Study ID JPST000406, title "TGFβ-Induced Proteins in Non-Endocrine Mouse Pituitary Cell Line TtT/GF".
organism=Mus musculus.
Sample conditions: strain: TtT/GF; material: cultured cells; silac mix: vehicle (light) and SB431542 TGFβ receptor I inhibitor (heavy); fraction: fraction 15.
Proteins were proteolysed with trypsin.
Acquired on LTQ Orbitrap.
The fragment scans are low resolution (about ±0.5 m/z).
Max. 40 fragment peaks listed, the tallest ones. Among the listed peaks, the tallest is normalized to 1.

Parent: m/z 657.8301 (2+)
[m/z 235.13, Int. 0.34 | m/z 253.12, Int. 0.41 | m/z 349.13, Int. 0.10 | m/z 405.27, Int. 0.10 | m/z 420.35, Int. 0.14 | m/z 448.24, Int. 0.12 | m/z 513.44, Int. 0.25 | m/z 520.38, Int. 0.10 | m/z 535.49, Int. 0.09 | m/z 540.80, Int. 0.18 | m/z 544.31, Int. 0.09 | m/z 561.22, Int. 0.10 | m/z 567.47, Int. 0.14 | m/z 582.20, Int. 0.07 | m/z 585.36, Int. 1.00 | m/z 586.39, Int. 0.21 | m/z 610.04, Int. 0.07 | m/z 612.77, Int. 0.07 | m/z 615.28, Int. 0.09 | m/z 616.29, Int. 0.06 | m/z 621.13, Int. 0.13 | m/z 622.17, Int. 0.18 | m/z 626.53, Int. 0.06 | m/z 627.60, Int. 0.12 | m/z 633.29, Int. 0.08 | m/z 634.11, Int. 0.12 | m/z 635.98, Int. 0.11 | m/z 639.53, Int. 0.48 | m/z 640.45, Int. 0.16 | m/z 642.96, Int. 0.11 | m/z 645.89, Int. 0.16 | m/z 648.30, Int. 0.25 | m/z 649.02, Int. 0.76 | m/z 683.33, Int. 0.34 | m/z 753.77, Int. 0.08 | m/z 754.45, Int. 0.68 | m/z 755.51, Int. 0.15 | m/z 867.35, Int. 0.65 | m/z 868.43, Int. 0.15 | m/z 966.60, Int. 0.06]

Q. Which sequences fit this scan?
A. YANVIAYDHSR[Label:13C(6)]
P(correct): 99%

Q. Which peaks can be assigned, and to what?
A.
ion	m/z
y3	405.27
y4	520.38
y5	683.33
y6	754.45
y7	867.35
y8	966.60
y9++	540.80
b2	235.13
b3	349.13
b4	448.24
b5	561.22
b5-NH3	544.31
b6-NH3	615.28
precursor-H2O++	649.02
y6 13C	755.51
y7 13C	868.43

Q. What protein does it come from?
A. Receptor-type tyrosine-protein phosphatase S (Ptprs, B0V2N1), residues 1381 to 1391 (other genes whose proteins hold it: 3).